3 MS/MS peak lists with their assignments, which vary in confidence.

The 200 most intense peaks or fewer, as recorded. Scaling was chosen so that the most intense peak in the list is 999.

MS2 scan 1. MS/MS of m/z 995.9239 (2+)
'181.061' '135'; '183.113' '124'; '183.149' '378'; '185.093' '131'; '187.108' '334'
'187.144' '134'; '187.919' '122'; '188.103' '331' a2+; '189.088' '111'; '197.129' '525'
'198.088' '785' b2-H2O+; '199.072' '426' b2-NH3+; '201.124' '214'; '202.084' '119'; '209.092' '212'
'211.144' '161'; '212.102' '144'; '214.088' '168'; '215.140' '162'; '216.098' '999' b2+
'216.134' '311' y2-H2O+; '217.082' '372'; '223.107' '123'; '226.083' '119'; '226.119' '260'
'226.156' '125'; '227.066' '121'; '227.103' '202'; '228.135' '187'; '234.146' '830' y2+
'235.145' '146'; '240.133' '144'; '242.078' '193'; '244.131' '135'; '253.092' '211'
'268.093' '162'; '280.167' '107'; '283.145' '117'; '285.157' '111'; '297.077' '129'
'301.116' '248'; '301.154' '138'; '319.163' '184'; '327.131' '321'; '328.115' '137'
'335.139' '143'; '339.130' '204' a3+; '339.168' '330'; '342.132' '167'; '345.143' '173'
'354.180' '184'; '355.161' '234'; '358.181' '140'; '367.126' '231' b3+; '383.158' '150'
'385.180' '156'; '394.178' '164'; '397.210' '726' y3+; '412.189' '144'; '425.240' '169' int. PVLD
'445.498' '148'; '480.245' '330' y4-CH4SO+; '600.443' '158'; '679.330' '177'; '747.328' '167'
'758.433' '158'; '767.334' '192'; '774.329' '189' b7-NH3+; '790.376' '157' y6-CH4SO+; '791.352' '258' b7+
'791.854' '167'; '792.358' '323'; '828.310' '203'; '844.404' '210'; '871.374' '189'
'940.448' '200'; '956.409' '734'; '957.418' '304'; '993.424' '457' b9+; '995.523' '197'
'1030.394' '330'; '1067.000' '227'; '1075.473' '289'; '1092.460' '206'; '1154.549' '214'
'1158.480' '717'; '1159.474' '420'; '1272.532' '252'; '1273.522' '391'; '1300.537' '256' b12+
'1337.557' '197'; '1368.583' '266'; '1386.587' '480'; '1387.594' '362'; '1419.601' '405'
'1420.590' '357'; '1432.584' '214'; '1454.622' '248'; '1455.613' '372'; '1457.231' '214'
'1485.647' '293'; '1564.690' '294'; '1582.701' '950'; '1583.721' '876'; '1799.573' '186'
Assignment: NTEPVLDSDGSYFM(ox)YSK and a sodium ion in place of a proton (+21.982 Da), position not fixed by the fragments
Posterior probability: 40%
Not ruled out: anything else (60%)
Measured neutral mass: 1989.833 Da

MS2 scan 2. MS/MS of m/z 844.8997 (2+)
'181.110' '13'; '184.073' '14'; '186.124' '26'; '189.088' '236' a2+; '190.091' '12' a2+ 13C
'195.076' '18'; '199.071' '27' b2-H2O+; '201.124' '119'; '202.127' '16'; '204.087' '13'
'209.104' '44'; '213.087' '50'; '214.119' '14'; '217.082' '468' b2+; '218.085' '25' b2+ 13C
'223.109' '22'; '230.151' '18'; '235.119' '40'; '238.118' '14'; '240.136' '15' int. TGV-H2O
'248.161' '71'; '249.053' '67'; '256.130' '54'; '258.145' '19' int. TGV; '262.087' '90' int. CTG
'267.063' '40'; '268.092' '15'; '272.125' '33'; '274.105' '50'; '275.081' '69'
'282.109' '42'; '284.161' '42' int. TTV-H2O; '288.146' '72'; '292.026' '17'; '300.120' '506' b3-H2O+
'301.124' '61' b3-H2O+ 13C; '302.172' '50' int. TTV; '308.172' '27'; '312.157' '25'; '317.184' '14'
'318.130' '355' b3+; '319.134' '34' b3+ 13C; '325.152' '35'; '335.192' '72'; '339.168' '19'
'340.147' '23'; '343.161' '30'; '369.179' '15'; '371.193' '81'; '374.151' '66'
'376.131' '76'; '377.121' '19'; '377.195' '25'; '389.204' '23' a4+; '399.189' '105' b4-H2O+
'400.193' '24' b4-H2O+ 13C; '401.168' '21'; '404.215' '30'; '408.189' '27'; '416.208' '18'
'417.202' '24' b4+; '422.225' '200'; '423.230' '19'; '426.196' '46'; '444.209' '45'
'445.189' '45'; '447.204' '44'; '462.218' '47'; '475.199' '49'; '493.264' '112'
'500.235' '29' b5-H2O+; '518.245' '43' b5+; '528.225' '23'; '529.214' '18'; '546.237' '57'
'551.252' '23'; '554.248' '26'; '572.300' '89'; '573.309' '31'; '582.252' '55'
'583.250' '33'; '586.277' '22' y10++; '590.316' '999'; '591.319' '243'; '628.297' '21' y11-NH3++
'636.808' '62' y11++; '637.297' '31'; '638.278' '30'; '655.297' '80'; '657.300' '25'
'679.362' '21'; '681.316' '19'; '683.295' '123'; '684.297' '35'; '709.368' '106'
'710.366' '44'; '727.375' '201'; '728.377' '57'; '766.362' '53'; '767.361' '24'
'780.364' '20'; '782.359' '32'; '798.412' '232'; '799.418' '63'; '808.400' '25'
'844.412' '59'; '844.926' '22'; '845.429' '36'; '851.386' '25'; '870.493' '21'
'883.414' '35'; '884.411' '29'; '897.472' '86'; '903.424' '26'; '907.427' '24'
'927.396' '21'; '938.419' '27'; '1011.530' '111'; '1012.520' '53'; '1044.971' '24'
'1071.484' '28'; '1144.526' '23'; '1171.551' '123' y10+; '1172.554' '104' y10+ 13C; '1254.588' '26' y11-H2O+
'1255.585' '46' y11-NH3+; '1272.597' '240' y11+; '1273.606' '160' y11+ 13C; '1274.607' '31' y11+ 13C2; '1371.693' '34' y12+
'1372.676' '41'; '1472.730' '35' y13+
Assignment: DTTVTTCTGVEMFRK
Posterior probability: 35%
Not ruled out: anything else (65%)
Measured neutral mass: 1687.785 Da

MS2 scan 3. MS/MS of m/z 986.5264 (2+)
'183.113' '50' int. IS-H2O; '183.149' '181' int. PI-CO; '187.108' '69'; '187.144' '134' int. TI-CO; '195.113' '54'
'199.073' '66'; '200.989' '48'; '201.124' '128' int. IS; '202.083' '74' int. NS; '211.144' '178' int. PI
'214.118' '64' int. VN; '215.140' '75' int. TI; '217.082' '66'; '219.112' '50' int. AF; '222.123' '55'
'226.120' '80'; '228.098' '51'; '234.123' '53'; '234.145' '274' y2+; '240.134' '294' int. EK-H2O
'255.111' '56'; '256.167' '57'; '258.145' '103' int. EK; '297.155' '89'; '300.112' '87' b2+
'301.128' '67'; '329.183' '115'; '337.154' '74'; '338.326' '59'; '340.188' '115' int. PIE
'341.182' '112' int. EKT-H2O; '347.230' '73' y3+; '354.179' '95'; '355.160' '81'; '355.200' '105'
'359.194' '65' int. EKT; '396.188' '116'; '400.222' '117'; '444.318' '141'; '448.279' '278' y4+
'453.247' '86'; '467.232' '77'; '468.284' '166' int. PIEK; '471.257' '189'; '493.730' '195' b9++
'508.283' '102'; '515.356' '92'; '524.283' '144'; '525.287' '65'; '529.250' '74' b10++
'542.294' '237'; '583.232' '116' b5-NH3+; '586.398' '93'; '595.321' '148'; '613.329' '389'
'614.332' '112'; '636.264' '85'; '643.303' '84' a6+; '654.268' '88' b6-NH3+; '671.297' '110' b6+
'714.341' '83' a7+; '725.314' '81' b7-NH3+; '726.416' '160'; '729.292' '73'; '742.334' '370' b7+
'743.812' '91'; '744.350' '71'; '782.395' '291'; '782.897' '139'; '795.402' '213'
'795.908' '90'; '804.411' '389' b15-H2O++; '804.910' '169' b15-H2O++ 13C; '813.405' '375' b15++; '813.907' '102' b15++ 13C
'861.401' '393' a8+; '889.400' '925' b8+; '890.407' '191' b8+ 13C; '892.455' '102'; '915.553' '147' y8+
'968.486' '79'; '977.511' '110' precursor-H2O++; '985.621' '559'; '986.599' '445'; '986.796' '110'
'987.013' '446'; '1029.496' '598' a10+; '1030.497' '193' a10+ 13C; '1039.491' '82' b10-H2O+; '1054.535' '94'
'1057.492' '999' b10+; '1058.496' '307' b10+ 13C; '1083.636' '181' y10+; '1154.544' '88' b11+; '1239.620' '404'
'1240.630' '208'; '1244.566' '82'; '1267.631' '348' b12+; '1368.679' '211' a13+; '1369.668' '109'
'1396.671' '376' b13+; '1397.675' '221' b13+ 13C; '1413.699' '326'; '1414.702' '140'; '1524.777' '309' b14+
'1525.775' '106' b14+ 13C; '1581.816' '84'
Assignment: C(pyrocam)RVNSAAFPAPIEKTISK
Posterior probability: 70%
Not ruled out: anything else (30%)
Measured neutral mass: 1971.038 Da

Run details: The protease used was trypsin. Instrument: Q Exactive (fragmentation by HCD).